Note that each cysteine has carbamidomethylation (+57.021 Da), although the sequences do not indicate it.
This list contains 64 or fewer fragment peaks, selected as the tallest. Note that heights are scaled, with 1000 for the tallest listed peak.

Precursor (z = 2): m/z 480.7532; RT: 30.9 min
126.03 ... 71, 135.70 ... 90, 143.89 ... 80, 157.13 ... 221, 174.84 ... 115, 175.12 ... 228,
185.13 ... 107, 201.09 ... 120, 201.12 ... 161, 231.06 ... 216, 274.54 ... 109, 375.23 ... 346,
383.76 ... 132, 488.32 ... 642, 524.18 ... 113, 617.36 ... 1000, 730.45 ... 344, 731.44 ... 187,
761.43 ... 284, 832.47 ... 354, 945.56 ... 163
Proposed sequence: DDIELSIR
Certainty: high
Modified residues: none
Formula: C40H69N11O16
Calculated mass: 959.4924 Da
Mass error: -0.5 ppm
Bonds covered: 5 of 7
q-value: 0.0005
Taxon: Ferrimicrobium acidiphilum
Cleavage: one end was not made by the enzyme
Residues the ladder does not order: S6-I7
Identified fragments: 617.36 -> y5 | 488.32 -> y4 | 375.23 -> y3 | 730.45 -> y6 | 175.12 -> y1 | 231.06 -> b2 | 201.12 -> internal LS

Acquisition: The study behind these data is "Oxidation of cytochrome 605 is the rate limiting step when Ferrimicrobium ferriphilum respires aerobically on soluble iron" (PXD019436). Species sampled: Ferrimicrobium acidiphilum DSM 19497. Sample conditions: strain: DSM 19497; material: cells. Cleaved with trypsin. The peptide ions were fragmented by HCD; the mass spectrometer was Orbitrap Fusion.